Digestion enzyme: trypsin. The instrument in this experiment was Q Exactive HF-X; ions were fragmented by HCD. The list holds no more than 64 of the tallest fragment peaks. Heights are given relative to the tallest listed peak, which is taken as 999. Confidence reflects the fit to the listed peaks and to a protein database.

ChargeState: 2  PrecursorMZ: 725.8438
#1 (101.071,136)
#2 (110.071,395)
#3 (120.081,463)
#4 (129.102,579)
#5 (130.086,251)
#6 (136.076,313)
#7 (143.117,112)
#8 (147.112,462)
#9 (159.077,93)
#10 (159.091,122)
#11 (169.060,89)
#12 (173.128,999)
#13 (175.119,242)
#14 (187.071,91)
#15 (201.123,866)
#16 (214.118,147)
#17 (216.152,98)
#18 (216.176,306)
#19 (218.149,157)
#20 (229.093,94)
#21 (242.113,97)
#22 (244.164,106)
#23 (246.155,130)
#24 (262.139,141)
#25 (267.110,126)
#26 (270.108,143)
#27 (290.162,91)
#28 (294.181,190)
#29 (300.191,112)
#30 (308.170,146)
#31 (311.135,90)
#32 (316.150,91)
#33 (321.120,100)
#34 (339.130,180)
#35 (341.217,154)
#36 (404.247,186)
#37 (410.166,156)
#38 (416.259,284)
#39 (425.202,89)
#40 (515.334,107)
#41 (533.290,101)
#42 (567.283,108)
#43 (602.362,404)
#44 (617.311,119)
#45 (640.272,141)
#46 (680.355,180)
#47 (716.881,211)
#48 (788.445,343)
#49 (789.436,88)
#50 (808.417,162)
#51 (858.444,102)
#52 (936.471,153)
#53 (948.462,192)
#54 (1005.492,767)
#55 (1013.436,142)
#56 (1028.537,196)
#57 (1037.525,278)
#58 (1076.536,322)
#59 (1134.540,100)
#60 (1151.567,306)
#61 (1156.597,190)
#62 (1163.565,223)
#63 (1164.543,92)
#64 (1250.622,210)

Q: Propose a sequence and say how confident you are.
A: EGTSAGC[Carbamidomethyl]WSVGLAR (99%)

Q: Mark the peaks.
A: a2 (159.077), immonium W (159.091), b2-H2O (169.060), y1 (175.119), b2 (187.071), y2 (246.155), b3-H2O (270.108), internal VGLA (341.217), y4 (416.259), y5 (515.334), y6 (602.362), y7 (788.445), y8 (948.462), y9 (1005.492), y10 (1076.536), y11 (1163.565)